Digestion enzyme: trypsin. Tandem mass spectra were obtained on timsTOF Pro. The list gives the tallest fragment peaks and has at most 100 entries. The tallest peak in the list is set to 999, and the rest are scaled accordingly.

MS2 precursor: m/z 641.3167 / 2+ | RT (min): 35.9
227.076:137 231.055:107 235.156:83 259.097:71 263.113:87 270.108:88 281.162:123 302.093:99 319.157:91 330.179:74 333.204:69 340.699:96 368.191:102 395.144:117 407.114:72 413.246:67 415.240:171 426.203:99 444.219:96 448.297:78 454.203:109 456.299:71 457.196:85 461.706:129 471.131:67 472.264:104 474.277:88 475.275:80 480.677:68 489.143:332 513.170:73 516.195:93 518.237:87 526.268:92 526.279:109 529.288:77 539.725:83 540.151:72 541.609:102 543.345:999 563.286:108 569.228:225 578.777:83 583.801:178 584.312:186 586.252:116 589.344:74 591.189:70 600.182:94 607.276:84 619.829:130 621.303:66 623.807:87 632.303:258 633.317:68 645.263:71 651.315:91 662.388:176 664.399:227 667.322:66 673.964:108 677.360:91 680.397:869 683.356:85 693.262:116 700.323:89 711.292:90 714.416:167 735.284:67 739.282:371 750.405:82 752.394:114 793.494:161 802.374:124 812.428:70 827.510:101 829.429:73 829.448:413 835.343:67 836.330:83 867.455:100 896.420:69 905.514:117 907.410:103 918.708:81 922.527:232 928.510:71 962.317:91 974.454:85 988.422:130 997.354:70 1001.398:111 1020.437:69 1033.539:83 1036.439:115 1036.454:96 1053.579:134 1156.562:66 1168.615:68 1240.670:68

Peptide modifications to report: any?
None to report.

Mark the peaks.
333.204: y3 +SVK | 543.345: y5 +PL | 680.397: y6 +H | 340.699: y6²⁺ | 793.494: y7 +I | 922.527: y8 +E | 526.279: y9²⁺ +E | 583.801: y10²⁺ +D | 231.055: b2 +DD | 489.143: b4 +EE | 739.282: b6 +IH | 836.330: b7 +P | 1036.454: b9 +LS | 662.388: y6-H2O | 905.514: y8-NH3 | 1033.539: y9-H2O | 471.131: b4-H2O | 711.292: a6 | 632.303: prec-H2O²⁺

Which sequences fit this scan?
DDEEIHPLSVK (0.99)